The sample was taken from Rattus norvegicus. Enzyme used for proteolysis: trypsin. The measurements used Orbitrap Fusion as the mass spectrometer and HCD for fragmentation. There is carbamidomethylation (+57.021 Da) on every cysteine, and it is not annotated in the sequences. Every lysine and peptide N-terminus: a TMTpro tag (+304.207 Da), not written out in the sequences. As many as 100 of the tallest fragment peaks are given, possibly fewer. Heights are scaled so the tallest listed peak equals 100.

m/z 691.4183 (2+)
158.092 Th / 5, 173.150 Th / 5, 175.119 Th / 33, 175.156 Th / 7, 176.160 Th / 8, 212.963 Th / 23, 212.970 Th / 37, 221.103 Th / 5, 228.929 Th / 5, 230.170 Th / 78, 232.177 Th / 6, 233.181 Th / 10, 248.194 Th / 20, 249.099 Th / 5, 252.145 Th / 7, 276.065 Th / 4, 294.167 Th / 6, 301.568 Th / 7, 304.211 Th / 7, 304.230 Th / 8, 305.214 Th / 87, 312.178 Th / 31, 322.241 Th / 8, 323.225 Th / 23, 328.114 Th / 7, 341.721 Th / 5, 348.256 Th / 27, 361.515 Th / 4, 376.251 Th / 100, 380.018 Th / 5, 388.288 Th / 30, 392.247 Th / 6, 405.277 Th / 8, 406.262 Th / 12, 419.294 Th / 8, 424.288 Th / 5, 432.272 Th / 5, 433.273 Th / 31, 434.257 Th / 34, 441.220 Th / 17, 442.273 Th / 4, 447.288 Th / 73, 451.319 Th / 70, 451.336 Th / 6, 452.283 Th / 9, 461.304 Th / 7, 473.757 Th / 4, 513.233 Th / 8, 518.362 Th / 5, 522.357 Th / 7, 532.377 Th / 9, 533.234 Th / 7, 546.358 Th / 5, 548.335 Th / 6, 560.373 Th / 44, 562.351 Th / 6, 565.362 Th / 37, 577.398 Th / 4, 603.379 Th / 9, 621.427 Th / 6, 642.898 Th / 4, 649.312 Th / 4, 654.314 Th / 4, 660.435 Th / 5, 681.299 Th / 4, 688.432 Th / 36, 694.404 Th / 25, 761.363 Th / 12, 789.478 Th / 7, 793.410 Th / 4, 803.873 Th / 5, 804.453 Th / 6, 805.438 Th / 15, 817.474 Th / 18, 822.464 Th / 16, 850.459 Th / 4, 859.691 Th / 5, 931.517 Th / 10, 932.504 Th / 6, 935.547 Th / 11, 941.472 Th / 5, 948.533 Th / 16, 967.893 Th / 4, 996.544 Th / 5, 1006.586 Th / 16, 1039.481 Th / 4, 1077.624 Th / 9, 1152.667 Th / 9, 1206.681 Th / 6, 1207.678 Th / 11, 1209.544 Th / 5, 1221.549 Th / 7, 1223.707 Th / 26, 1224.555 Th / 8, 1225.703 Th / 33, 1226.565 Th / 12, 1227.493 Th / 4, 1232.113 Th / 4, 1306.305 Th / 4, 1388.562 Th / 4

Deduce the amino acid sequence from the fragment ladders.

The precursor m/z of 691.4183 at charge 2+ translates to a neutral mass of 1380.822 Da.

y series, read from the C-terminus, beginning at water plus a proton (19.018):
y1 451.319: +432.301 = K(+304.21)
y2 565.362: +114.043 = N
y3 694.404: +129.042 = E
y4 822.464: +128.060 = Q
y5 935.547: +113.083 = L/I
y6 1006.586: +71.039 = A
Subtracting the last y ion from MH+: 375.24 = A with the terminal +304.21

Here is the b series, read from the N-terminus and starting from a proton (1.007):
b1 376.251: +375.244 = A with the terminal +304.21
b2 447.288: +71.037 = A
b3 560.373: +113.085 = L/I
b4 688.432: +128.059 = Q
b5 817.474: +129.042 = E
b6 931.517: +114.043 = N
Spacing between the final b ion and MH+ minus water: 432.30 = K(+304.21)

It matches AALQENK, which is 1380.822 Da by calculation. The masses do not tell L from I, so that choice is not read from the ladders.

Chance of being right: 0.99
Annotation: y1 at 451.319 | y2 at 565.362 | y3 at 694.404 | y4 at 822.464 | y5 at 935.547 | y6 at 1006.586 | b1 at 376.251 | b2 at 447.288 | b3 at 560.373 | b4 at 688.432 | b5 at 817.474 | b6 at 931.517 | y2-17 at 548.335 | y4-18 at 804.453 | y4-17 at 805.438 | a1 at 348.256 | a2 at 419.294 | a3 at 532.377 | a4 at 660.435 | a5 at 789.478 | tag ion at 305.214